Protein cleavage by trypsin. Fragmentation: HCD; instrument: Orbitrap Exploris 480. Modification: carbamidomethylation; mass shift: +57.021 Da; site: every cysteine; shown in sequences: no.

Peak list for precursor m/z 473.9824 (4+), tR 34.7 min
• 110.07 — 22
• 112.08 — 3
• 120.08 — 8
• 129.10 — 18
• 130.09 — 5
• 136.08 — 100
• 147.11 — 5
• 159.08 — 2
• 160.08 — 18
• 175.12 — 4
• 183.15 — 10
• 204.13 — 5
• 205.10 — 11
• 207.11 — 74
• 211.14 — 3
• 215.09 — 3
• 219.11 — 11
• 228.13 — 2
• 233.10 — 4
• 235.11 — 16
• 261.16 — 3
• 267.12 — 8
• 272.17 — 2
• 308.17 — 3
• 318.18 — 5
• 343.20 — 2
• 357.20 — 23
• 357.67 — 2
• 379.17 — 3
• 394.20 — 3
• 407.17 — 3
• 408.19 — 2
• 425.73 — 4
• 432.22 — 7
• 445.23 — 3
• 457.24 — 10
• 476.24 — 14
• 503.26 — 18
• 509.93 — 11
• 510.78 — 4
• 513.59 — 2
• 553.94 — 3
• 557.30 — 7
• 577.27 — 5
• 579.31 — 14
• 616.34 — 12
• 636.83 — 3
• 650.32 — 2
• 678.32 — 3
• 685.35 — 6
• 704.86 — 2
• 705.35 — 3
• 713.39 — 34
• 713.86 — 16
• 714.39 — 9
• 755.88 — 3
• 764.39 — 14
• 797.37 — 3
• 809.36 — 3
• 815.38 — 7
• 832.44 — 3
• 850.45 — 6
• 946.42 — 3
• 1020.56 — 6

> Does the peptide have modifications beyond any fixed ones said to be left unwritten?
Negative.

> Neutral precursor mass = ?
In daltons, 1891.900, from (m/z − 1.00728) × 4.

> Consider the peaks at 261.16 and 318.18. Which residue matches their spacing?
The spacing comes out at 57.02. That corresponds to glycine (G), residue mass 57.02.

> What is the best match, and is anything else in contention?
  AYMTGPDHGIHPLANGGGK (confidence 99%)

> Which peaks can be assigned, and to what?
147.11 [y1], 204.13 [y2], 261.16 [y3], 318.18 [y4], 432.22 [y5], 503.26 [y6], 616.34 [y7], 713.39 [y8], 357.20 [y8²⁺], 850.45 [y9], 425.73 [y9²⁺], 1020.56 [y11], 510.78 [y11²⁺], 579.31 [y12²⁺], 636.83 [y13²⁺], 685.35 [y14²⁺], 457.24 [y14³⁺], 713.86 [y15²⁺], 476.24 [y15³⁺], 764.39 [y16²⁺], 509.93 [y16³⁺], 235.11 [b2], 129.10 [y1-H2O], 130.09 [y1-NH3], 704.86 [y15-H2O²⁺], 705.35 [y15-NH3²⁺], 755.88 [y16-NH3²⁺], 207.11 [a2], 159.08 [int. TG], 183.15 [int. PL-CO], 205.10 [int. MT-CO], 211.14 [int. PL], 215.09 [int. MT-H2O], 233.10 [int. MT], 308.17 [int. HGI], 407.17 [int. GPDH], 445.23 [int. HGIH], 110.07 [imm(H)], 136.08 [imm(Y)]

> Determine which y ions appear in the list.
y1, y2, y3, y4, y5, y6, y7, y8, y9, y11, y12, y13, y14, y15 and y16.

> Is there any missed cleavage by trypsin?
Zero.